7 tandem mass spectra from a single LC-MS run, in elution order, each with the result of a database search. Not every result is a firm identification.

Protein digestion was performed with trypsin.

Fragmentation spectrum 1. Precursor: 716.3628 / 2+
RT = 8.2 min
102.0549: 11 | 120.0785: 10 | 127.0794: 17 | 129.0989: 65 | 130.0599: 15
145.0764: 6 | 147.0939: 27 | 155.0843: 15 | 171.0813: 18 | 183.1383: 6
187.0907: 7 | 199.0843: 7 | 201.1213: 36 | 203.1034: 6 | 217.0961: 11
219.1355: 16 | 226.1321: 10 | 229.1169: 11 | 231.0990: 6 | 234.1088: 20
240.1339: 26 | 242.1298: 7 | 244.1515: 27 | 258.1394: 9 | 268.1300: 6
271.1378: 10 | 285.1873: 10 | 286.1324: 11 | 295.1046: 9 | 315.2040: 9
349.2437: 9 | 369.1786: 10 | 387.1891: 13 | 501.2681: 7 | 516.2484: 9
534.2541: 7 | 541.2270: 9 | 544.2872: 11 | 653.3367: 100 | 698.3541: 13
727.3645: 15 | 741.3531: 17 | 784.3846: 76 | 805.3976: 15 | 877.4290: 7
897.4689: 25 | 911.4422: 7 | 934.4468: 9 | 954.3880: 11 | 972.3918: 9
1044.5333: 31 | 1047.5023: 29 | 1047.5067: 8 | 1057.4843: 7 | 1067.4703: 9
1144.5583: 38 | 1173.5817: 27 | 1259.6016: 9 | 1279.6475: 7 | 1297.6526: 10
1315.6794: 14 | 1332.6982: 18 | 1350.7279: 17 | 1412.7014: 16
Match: EKEFIGPEGEAPK selected as M+1
Chance of being right: 0.99
Modifications: none | Neutral mass: 1430.711 Da (M+1 peak)
Fragment annotation:
102.0549: 11 <a1> | 120.0785: 10 <?> | 127.0794: 17 <?> | 129.0989: 65 <?> | 130.0599: 15 <?>
145.0764: 6 <?> | 147.0939: 27 <?> | 155.0843: 15 <?> | 171.0813: 18 <?> | 183.1383: 6 <?>
187.0907: 7 <?> | 199.0843: 7 <?> | 201.1213: 36 <?> | 203.1034: 6 <?> | 217.0961: 11 <?>
219.1355: 16 <?> | 226.1321: 10 <?> | 229.1169: 11 <?> | 231.0990: 6 <?> | 234.1088: 20 <?>
240.1339: 26 <b2-H2O> | 242.1298: 7 <?> | 244.1515: 27 <?> | 258.1394: 9 <?> | 268.1300: 6 <?>
271.1378: 10 <?> | 285.1873: 10 <?> | 286.1324: 11 <?> | 295.1046: 9 <?> | 315.2040: 9 <y3>
349.2437: 9 <?> | 369.1786: 10 <b3-H2O> | 387.1891: 13 <b3> | 501.2681: 7 <y5> | 516.2484: 9 <b4-H2O>
534.2541: 7 <b4> | 541.2270: 9 <?> | 544.2872: 11 <?> | 653.3367: 100 <?> | 698.3541: 13 <?>
727.3645: 15 <y7> | 741.3531: 17 <?> | 784.3846: 76 <y8> | 805.3976: 15 <?> | 877.4290: 7 <?>
897.4689: 25 <y9> | 911.4422: 7 <?> | 934.4468: 9 <?> | 954.3880: 11 <?> | 972.3918: 9 <?>
1044.5333: 31 <y10> | 1047.5023: 29 <?> | 1047.5067: 8 <?> | 1057.4843: 7 <?> | 1067.4703: 9 <?>
1144.5583: 38 <?> | 1173.5817: 27 <y11> | 1259.6016: 9 <?> | 1279.6475: 7 <?> | 1297.6526: 10 <?>
1315.6794: 14 <?> | 1332.6982: 18 <?> | 1350.7279: 17 <?> | 1412.7014: 16 <?>

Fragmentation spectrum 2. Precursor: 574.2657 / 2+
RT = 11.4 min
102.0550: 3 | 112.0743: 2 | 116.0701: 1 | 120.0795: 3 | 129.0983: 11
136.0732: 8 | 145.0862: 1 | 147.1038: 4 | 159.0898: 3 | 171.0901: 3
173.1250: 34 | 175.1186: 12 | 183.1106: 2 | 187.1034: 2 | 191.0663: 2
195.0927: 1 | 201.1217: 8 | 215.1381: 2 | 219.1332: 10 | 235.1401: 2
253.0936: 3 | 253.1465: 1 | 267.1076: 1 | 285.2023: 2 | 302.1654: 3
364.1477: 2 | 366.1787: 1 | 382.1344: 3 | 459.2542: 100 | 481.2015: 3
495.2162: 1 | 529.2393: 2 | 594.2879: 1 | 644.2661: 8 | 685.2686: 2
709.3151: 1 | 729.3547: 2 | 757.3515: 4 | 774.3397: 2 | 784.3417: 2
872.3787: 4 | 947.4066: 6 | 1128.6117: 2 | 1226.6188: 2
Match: TVYVEHDIDG
Chance of being right: 0.85
Lower-ranked matches: something unlisted, probability 0.15
Modifications: none | Neutral mass: 1146.517 Da
Fragment annotation:
102.0550: 3 <immonium E> | 112.0743: 2 <?> | 116.0701: 1 <?> | 120.0795: 3 <?> | 129.0983: 11 <?>
136.0732: 8 <immonium Y> | 145.0862: 1 <?> | 147.1038: 4 <?> | 159.0898: 3 <?> | 171.0901: 3 <?>
173.1250: 34 <a2> | 175.1186: 12 <?> | 183.1106: 2 <b2-H2O> | 187.1034: 2 <?> | 191.0663: 2 <y2>
195.0927: 1 <?> | 201.1217: 8 <b2> | 215.1381: 2 <?> | 219.1332: 10 <?> | 235.1401: 2 <?>
253.0936: 3 <?> | 253.1465: 1 <?> | 267.1076: 1 <?> | 285.2023: 2 <?> | 302.1654: 3 <?>
364.1477: 2 <?> | 366.1787: 1 <?> | 382.1344: 3 <int(EHD)> | 459.2542: 100 <?> | 481.2015: 3 <int(VEHD)>
495.2162: 1 <int(EHDI)> | 529.2393: 2 <int(YVEH)> | 594.2879: 1 <?> | 644.2661: 8 <?> | 685.2686: 2 <y6>
709.3151: 1 <?> | 729.3547: 2 <b6> | 757.3515: 4 <?> | 774.3397: 2 <?> | 784.3417: 2 <y7>
872.3787: 4 <?> | 947.4066: 6 <y8> | 1128.6117: 2 <?> | 1226.6188: 2 <?>

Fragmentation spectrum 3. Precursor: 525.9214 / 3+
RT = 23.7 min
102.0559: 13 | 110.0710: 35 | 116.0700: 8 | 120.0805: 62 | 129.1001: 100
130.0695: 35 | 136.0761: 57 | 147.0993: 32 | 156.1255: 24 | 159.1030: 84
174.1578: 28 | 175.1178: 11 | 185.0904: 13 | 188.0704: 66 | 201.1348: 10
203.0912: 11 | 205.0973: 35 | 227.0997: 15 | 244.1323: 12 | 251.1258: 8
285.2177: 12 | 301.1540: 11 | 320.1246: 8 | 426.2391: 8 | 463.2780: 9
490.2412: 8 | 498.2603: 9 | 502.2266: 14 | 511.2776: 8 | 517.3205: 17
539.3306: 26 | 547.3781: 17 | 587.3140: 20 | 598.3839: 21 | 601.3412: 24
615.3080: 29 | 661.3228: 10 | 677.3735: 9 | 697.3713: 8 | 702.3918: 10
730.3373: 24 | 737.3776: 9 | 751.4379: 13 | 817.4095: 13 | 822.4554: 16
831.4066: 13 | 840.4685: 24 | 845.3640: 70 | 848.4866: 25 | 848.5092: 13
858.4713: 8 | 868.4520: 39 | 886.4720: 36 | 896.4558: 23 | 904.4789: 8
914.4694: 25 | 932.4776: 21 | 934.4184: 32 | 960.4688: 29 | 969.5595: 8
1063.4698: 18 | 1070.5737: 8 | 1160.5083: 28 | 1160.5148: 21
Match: SVNLPESGEYHWR selected as M+2
Chance of being right: 0.75
Lower-ranked matches: something unlisted, probability 0.25
Neutral mass: 1574.742 Da (M+2 peak)
Fragment annotation:
102.0559: 13 <immonium E> | 110.0710: 35 <immonium H> | 116.0700: 8 <?> | 120.0805: 62 <?> | 129.1001: 100 <?>
130.0695: 35 <?> | 136.0761: 57 <immonium Y> | 147.0993: 32 <?> | 156.1255: 24 <?> | 159.1030: 84 <?>
174.1578: 28 <?> | 175.1178: 11 <y1> | 185.0904: 13 <?> | 188.0704: 66 <?> | 201.1348: 10 <?>
203.0912: 11 <?> | 205.0973: 35 <?> | 227.0997: 15 <?> | 244.1323: 12 <?> | 251.1258: 8 <?>
285.2177: 12 <?> | 301.1540: 11 <b3> | 320.1246: 8 <?> | 426.2391: 8 <?> | 463.2780: 9 <?>
490.2412: 8 <?> | 498.2603: 9 <y3> | 502.2266: 14 <?> | 511.2776: 8 <b5> | 517.3205: 17 <?>
539.3306: 26 <?> | 547.3781: 17 <?> | 587.3140: 20 <?> | 598.3839: 21 <?> | 601.3412: 24 <?>
615.3080: 29 <?> | 661.3228: 10 <y4> | 677.3735: 9 <?> | 697.3713: 8 <?> | 702.3918: 10 <?>
730.3373: 24 <?> | 737.3776: 9 <?> | 751.4379: 13 <?> | 817.4095: 13 <?> | 822.4554: 16 <?>
831.4066: 13 <?> | 840.4685: 24 <?> | 845.3640: 70 <?> | 848.4866: 25 <?> | 848.5092: 13 <?>
858.4713: 8 <?> | 868.4520: 39 <?> | 886.4720: 36 <?> | 896.4558: 23 <?> | 904.4789: 8 <?>
914.4694: 25 <?> | 932.4776: 21 <?> | 934.4184: 32 <y7> | 960.4688: 29 <?> | 969.5595: 8 <?>
1063.4698: 18 <y8> | 1070.5737: 8 <?> | 1160.5083: 28 <?> | 1160.5148: 21 <y9>

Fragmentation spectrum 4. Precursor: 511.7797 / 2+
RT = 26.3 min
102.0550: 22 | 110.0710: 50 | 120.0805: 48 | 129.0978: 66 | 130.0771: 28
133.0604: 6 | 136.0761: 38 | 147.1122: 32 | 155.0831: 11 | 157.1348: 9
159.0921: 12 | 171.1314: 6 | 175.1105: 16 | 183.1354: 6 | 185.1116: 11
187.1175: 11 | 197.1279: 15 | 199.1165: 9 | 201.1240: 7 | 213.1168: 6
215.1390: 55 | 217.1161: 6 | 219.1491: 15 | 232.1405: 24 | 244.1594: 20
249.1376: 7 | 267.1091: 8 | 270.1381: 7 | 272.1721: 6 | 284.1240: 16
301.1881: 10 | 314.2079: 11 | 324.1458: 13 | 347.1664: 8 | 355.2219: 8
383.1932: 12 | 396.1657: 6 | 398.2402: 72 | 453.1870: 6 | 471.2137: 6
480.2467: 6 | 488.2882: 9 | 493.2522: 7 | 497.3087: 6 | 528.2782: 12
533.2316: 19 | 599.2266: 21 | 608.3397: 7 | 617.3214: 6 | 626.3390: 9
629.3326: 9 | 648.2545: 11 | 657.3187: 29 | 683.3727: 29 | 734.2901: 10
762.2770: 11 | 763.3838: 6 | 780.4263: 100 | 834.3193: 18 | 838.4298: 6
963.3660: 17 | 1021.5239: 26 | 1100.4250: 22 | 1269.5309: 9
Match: EIPGEVPPGK
Chance of being right: 0.99
Modifications: none | Neutral mass: 1021.545 Da
Fragment annotation:
102.0550: 22 <a1> | 110.0710: 50 <?> | 120.0805: 48 <?> | 129.0978: 66 <?> | 130.0771: 28 <?>
133.0604: 6 <?> | 136.0761: 38 <?> | 147.1122: 32 <y1> | 155.0831: 11 <?> | 157.1348: 9 <?>
159.0921: 12 <?> | 171.1314: 6 <?> | 175.1105: 16 <?> | 183.1354: 6 <?> | 185.1116: 11 <?>
187.1175: 11 <?> | 197.1279: 15 <?> | 199.1165: 9 <?> | 201.1240: 7 <?> | 213.1168: 6 <?>
215.1390: 55 <a2> | 217.1161: 6 <?> | 219.1491: 15 <?> | 232.1405: 24 <?> | 244.1594: 20 <?>
249.1376: 7 <?> | 267.1091: 8 <?> | 270.1381: 7 <?> | 272.1721: 6 <?> | 284.1240: 16 <int(PGE)>
301.1881: 10 <y3> | 314.2079: 11 <?> | 324.1458: 13 <?> | 347.1664: 8 <?> | 355.2219: 8 <?>
383.1932: 12 <int(PGEV)> | 396.1657: 6 <?> | 398.2402: 72 <y4> | 453.1870: 6 <?> | 471.2137: 6 <?>
480.2467: 6 <int(PGEVP)> | 488.2882: 9 <?> | 493.2522: 7 <?> | 497.3087: 6 <y5> | 528.2782: 12 <?>
533.2316: 19 <?> | 599.2266: 21 <?> | 608.3397: 7 <y6-H2O> | 617.3214: 6 <?> | 626.3390: 9 <?>
629.3326: 9 <?> | 648.2545: 11 <?> | 657.3187: 29 <?> | 683.3727: 29 <y7> | 734.2901: 10 <?>
762.2770: 11 <?> | 763.3838: 6 <?> | 780.4263: 100 <y8> | 834.3193: 18 <?> | 838.4298: 6 <?>
963.3660: 17 <?> | 1021.5239: 26 <?> | 1100.4250: 22 <?> | 1269.5309: 9 <?>

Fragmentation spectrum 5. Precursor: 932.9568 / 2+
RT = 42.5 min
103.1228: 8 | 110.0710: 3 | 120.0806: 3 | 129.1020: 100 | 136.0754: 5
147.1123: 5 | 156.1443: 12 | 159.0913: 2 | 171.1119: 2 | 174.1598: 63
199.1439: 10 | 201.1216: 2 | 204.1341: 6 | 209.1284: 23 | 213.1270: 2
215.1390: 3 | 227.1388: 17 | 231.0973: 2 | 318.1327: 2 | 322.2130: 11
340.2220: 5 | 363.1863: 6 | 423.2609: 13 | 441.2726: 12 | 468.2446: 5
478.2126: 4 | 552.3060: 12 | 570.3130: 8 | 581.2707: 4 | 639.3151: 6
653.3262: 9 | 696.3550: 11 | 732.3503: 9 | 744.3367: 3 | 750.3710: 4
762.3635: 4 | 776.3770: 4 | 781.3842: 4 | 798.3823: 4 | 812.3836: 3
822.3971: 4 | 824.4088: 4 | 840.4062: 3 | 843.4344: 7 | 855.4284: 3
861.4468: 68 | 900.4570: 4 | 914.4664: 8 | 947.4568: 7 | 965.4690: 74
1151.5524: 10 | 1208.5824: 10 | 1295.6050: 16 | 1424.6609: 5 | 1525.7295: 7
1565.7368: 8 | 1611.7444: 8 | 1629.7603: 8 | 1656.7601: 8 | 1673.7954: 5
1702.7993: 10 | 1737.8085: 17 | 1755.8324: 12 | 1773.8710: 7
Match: [Delta:H(2)C(2)]-VTITESGWPSQGQTYGK
Chance of being right: 0.85
Lower-ranked matches: something unlisted, probability 0.15
Modifications: an acetaldehyde adduct on the N-terminus | Neutral mass: 1863.899 Da
Fragment annotation:
103.1228: 8 <?> | 110.0710: 3 <?> | 120.0806: 3 <?> | 129.1020: 100 <y1-H2O> | 136.0754: 5 <immonium Y>
147.1123: 5 <y1> | 156.1443: 12 <?> | 159.0913: 2 <immonium W> | 171.1119: 2 <?> | 174.1598: 63 <?>
199.1439: 10 <a2> | 201.1216: 2 <?> | 204.1341: 6 <y2> | 209.1284: 23 <b2-H2O> | 213.1270: 2 <?>
215.1390: 3 <?> | 227.1388: 17 <b2> | 231.0973: 2 <?> | 318.1327: 2 <?> | 322.2130: 11 <b3-H2O>
340.2220: 5 <b3> | 363.1863: 6 <?> | 423.2609: 13 <b4-H2O> | 441.2726: 12 <b4> | 468.2446: 5 <y4>
478.2126: 4 <?> | 552.3060: 12 <b5-H2O> | 570.3130: 8 <b5> | 581.2707: 4 <?> | 639.3151: 6 <?>
653.3262: 9 <y6> | 696.3550: 11 <b7-H2O> | 732.3503: 9 <?> | 744.3367: 3 <?> | 750.3710: 4 <?>
762.3635: 4 <?> | 776.3770: 4 <?> | 781.3842: 4 <y7> | 798.3823: 4 <?> | 812.3836: 3 <?>
822.3971: 4 <?> | 824.4088: 4 <?> | 840.4062: 3 <?> | 843.4344: 7 <?> | 855.4284: 3 <?>
861.4468: 68 <?> | 900.4570: 4 <b8> | 914.4664: 8 <?> | 947.4568: 7 <y9-H2O> | 965.4690: 74 <y9>
1151.5524: 10 <y10> | 1208.5824: 10 <y11> | 1295.6050: 16 <y12> | 1424.6609: 5 <y13> | 1525.7295: 7 <?>
1565.7368: 8 <?> | 1611.7444: 8 <?> | 1629.7603: 8 <?> | 1656.7601: 8 <?> | 1673.7954: 5 <?>
1702.7993: 10 <?> | 1737.8085: 17 <?> | 1755.8324: 12 <?> | 1773.8710: 7 <?>

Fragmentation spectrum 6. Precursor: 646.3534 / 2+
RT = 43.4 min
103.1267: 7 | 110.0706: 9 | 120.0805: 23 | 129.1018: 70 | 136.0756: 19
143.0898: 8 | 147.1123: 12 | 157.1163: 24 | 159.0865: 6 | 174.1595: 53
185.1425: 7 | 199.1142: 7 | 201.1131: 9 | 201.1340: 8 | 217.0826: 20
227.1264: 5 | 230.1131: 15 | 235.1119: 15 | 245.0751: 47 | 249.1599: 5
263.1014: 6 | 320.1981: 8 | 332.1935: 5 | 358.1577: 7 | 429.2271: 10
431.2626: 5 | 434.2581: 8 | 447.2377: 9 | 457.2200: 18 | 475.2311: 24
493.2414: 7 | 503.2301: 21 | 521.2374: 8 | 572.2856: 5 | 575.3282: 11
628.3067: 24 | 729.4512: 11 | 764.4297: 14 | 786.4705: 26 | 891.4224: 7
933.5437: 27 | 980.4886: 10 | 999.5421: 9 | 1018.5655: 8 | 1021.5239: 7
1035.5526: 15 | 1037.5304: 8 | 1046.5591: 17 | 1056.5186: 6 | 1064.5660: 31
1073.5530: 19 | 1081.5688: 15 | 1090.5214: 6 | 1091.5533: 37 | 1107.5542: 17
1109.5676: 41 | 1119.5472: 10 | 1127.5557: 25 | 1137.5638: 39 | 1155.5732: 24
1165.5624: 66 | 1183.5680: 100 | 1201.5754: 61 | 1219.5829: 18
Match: DEIFGPVVTVSK selected as M+1
Chance of being right: 0.85
Lower-ranked matches: something unlisted, probability 0.15
Modifications: none | Neutral mass: 1290.692 Da (M+1 peak)
Fragment annotation:
103.1267: 7 <?> | 110.0706: 9 <?> | 120.0805: 23 <immonium F> | 129.1018: 70 <y1-H2O> | 136.0756: 19 <?>
143.0898: 8 <?> | 147.1123: 12 <y1> | 157.1163: 24 <?> | 159.0865: 6 <?> | 174.1595: 53 <?>
185.1425: 7 <?> | 199.1142: 7 <?> | 201.1131: 9 <?> | 201.1340: 8 <?> | 217.0826: 20 <a2>
227.1264: 5 <?> | 230.1131: 15 <?> | 235.1119: 15 <?> | 245.0751: 47 <b2> | 249.1599: 5 <?>
263.1014: 6 <?> | 320.1981: 8 <?> | 332.1935: 5 <?> | 358.1577: 7 <b3> | 429.2271: 10 <?>
431.2626: 5 <?> | 434.2581: 8 <y4> | 447.2377: 9 <?> | 457.2200: 18 <?> | 475.2311: 24 <?>
493.2414: 7 <?> | 503.2301: 21 <?> | 521.2374: 8 <?> | 572.2856: 5 <?> | 575.3282: 11 <?>
628.3067: 24 <?> | 729.4512: 11 <y7> | 764.4297: 14 <?> | 786.4705: 26 <y8> | 891.4224: 7 <?>
933.5437: 27 <y9> | 980.4886: 10 <?> | 999.5421: 9 <?> | 1018.5655: 8 <?> | 1021.5239: 7 <?>
1035.5526: 15 <?> | 1037.5304: 8 <?> | 1046.5591: 17 <?> | 1056.5186: 6 <?> | 1064.5660: 31 <?>
1073.5530: 19 <?> | 1081.5688: 15 <?> | 1090.5214: 6 <?> | 1091.5533: 37 <?> | 1107.5542: 17 <?>
1109.5676: 41 <?> | 1119.5472: 10 <?> | 1127.5557: 25 <?> | 1137.5638: 39 <?> | 1155.5732: 24 <?>
1165.5624: 66 <?> | 1183.5680: 100 <?> | 1201.5754: 61 <?> | 1219.5829: 18 <?>

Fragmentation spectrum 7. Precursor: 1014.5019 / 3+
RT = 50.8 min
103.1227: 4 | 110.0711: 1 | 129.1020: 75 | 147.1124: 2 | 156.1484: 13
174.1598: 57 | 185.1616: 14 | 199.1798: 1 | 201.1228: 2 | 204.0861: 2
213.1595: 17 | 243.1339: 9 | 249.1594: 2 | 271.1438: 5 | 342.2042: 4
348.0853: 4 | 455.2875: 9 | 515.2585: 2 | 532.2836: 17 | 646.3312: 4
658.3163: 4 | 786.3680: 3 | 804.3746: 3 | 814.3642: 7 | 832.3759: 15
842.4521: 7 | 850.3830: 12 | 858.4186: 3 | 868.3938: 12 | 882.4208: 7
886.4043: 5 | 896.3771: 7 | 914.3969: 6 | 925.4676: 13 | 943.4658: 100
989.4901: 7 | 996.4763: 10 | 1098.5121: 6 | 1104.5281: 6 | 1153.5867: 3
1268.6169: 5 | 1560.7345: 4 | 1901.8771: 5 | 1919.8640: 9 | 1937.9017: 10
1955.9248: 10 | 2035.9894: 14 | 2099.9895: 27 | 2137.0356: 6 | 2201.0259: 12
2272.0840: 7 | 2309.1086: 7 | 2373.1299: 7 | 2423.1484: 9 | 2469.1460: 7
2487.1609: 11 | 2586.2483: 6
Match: VIIEVN[Deamidated]TATPSFEGLHDIDM[Oxidation]PVNPPYR
Chance of being right: 0.55
Lower-ranked matches: VIIEVNTATPSFEGLHDIDM[Oxidation]PVNPPYR selected as M+1, probability 0.35
The extra dalton could be deamidation or an isotope peak.
Neutral mass: 3040.484 Da
Fragment annotation under the best match:
103.1227: 4 <?> | 110.0711: 1 <immonium H> | 129.1020: 75 <?> | 147.1124: 2 <?> | 156.1484: 13 <?>
174.1598: 57 <?> | 185.1616: 14 <a2> | 199.1798: 1 <?> | 201.1228: 2 <?> | 204.0861: 2 <?>
213.1595: 17 <b2> | 243.1339: 9 <?> | 249.1594: 2 <?> | 271.1438: 5 <?> | 342.2042: 4 <int(IEV)>
348.0853: 4 <?> | 455.2875: 9 <b4> | 515.2585: 2 <y4-NH3> | 532.2836: 17 <y4> | 646.3312: 4 <y5>
658.3163: 4 <?> | 786.3680: 3 <?> | 804.3746: 3 <?> | 814.3642: 7 <?> | 832.3759: 15 <?>
842.4521: 7 <y7> | 850.3830: 12 <?> | 858.4186: 3 <?> | 868.3938: 12 <?> | 882.4208: 7 <?>
886.4043: 5 <?> | 896.3771: 7 <?> | 914.3969: 6 <?> | 925.4676: 13 <?> | 943.4658: 100 <?>
989.4901: 7 <y8> | 996.4763: 10 <?> | 1098.5121: 6 <?> | 1104.5281: 6 <y9> | 1153.5867: 3 <?>
1268.6169: 5 <?> | 1560.7345: 4 <?> | 1901.8771: 5 <?> | 1919.8640: 9 <?> | 1937.9017: 10 <?>
1955.9248: 10 <?> | 2035.9894: 14 <b19-NH3> | 2099.9895: 27 <y18> | 2137.0356: 6 <y19-CH4SO> | 2201.0259: 12 <y19>
2272.0840: 7 <y20> | 2309.1086: 7 <?> | 2373.1299: 7 <y21> | 2423.1484: 9 <?> | 2469.1460: 7 <?>
2487.1609: 11 <?> | 2586.2483: 6 <?>